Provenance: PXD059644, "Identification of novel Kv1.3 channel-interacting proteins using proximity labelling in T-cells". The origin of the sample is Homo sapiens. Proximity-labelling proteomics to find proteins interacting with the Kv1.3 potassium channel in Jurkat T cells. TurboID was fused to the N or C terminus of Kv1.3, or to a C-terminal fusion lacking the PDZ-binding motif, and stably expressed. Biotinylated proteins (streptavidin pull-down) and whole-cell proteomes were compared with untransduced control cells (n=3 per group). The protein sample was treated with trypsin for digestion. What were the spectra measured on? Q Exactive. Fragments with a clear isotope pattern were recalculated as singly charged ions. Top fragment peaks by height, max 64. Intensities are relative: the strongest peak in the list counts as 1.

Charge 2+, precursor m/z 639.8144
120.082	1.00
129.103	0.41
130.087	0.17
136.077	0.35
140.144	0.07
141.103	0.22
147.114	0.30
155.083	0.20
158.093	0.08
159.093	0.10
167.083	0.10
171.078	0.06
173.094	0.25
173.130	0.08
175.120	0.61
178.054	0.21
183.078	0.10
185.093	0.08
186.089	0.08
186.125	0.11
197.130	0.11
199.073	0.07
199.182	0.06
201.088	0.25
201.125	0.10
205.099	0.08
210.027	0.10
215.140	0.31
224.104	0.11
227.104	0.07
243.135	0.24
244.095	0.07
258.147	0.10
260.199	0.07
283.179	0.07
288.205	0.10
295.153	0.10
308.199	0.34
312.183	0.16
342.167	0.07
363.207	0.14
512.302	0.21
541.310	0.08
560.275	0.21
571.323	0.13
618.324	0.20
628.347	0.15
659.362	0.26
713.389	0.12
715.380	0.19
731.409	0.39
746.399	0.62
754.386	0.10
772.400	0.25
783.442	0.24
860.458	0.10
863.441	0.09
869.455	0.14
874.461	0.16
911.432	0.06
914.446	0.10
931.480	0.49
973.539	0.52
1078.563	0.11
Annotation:
175.120	y_1 +R
312.183	y_2 +H
512.302	y_4 +SI
659.362	y_5 +F
746.399	y_6 +S
874.461	y_7 +Q
931.480	y_8 +G
1078.563	y_9 +F
201.088	b_2 +EA
158.093	y_1-NH3
295.153	y_2-NH3
914.446	y_8-NH3
183.078	b_2-H2O
173.094	a_2
120.082	immonium F
Interpretation: EAFGQSFSIHR [0.99]
Formula: C57H83N17O17
Share of listed intensity explained: 37%
Bonds covered: 8 of 10
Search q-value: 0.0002
Source protein: Protein bicaudal D homolog 1 (BICD1, Q96G01)
Residues: 71-81
Species: Homo sapiens
Precursor neutral mass: 1277.614 Da